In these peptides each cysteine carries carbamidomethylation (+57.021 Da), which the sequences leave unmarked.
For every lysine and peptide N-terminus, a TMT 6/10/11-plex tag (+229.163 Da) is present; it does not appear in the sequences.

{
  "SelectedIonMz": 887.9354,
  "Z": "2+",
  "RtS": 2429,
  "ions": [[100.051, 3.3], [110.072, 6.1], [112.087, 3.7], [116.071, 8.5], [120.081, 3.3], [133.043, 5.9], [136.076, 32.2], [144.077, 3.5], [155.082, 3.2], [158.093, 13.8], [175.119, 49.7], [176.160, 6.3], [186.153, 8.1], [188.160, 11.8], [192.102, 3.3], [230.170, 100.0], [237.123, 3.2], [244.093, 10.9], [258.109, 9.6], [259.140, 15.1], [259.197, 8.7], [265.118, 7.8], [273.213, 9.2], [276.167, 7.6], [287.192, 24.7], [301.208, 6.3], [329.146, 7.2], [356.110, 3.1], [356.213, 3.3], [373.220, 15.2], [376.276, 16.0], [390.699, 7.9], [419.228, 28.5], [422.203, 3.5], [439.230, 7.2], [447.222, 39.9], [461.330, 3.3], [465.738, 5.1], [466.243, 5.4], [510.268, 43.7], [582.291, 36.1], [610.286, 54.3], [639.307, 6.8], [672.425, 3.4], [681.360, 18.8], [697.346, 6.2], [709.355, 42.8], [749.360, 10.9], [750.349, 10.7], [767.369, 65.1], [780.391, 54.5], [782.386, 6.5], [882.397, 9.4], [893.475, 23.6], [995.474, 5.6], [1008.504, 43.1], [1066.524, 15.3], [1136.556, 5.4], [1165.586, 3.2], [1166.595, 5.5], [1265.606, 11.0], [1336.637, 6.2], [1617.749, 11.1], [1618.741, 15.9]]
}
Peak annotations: {"175.12": "y1 +R", "276.17": "y2 +T", "439.23": "y3 +Y", "510.27": "y4 +A", "639.31": "y5 +E", "767.37": "y6 +Q", "882.40": "y7 +D", "995.47": "y8 +L", "1066.52": "y9 +A", "1165.59": "y10 +V", "287.19": "b1 +G", "447.22": "b2 +C", "610.29": "b3 +Y", "709.36": "b4 +V", "780.39": "b5 +A", "893.48": "b6 +L", "1008.50": "b7 +D", "1136.56": "b8 +Q", "1265.61": "b9 +E", "1336.64": "b10 +A", "158.09": "y1-NH3", "259.14": "y2-NH3", "422.20": "y3-NH3", "749.36": "y6-H2O", "750.35": "y6-NH3", "259.20": "a1", "419.23": "a2", "582.29": "a3", "681.36": "a4", "237.12": "internal-YT-CO", "244.09": "internal-DQ", "258.11": "internal-QE", "265.12": "internal-YT", "329.15": "internal-QEA", "112.09": "immonium R-NH3", "133.04": "immonium C(cam)", "136.08": "immonium Y", "230.17": "cleaved tag"}
Assignment: GCYVALDQEAYTR
How sure: near certain
Could also be: nothing close
Monoisotopic mass: 1773.8559 Da; Explained intensity: 82%; Backbone bonds with an ion: 12 of 12; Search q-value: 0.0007; Protein match: Long-chain fatty acid transport protein 4 (Slc27a4, Q91VE0); Organism: Mus musculus; Observed mass: 1773.856 Da; Stretches of unproven order: none

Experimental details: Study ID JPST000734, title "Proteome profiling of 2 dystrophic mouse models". The sample derives from Mus musculus. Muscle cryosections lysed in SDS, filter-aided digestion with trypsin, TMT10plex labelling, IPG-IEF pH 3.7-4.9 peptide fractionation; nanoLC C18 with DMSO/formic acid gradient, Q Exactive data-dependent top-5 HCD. Sample details: strain: C57BL/6 background; material: tibialis anterior muscle; health: mixed: healthy and Duchenne muscular dystrophy models; multiplexed genotypes: wild type, mdx, mdx52 (3 mice each); fraction: IEF fraction 40. The proteins were cleaved with trypsin. Mass spectrometer Q Exactive, fragmentation HCD.